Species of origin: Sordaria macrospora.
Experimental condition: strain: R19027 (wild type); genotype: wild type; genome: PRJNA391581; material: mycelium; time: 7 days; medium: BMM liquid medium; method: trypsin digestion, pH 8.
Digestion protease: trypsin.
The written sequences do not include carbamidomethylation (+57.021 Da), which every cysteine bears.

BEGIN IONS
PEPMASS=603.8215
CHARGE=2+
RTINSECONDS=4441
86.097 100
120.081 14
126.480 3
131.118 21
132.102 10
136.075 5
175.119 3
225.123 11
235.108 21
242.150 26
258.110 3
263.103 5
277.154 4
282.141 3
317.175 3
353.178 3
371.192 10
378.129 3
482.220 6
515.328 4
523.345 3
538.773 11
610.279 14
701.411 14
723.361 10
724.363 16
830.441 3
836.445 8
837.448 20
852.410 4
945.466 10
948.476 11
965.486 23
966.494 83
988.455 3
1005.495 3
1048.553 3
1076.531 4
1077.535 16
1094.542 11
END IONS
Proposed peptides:
1) IQELLQEAGAL with a sodium ion in place of a proton (+21.982 Da); the site is not settled, very likely
From protein: Glutaredoxin domain-containing protein (SMACR_03922, A0A8S9A1F4); Protein positions: 186-196; Observed mass: 1205.628 Da
Peaks accounted for:
y1: 132.102
y5: 482.220
y6: 610.279
y7: 723.361
y8: 836.445
y9: 965.486
b2: 242.150
b3: 371.192
y10-NH3: 1076.531
b2-NH3: 225.123
b3-H2O: 353.178
L/I immonium: 86.097